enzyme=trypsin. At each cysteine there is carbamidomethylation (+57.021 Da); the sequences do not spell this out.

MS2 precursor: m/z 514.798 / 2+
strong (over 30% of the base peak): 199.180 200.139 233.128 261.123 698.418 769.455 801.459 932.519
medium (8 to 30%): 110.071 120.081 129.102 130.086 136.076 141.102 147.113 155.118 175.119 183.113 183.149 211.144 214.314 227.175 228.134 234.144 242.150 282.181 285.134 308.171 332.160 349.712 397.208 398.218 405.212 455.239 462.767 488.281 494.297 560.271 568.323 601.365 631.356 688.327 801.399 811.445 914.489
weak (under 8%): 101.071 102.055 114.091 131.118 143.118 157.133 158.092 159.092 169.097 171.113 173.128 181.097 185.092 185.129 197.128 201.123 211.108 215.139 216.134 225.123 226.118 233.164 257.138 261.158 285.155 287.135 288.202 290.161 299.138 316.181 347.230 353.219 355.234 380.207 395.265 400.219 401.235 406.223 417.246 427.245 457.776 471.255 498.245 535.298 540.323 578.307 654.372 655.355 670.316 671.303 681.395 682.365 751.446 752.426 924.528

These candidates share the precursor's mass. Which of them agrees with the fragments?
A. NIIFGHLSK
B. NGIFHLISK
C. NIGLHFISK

NIGLHFISK, choice C. Matched b and y ions per candidate: 9 for A, 6 for B and 13 for C.

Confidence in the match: 0.99
Matched peaks: imm H at 110.071; imm F at 120.081; y1-H2O at 129.102; y1-NH3 at 130.086; y1 at 147.113; a2 at 200.139; b2-NH3 at 211.108; y2-H2O at 216.134; b2 at 228.134; y2 at 234.144; b3 at 285.155; internal-GLH at 308.171; y5^2 at 316.181; y3 at 347.230; internal-LHF at 398.218; y7^2 at 401.235; internal-GLHF at 455.239; y8^2 at 457.776; y4 at 494.297; b5 at 535.298; y5 at 631.356; a6 at 654.372; b6 at 682.365; y7 at 801.459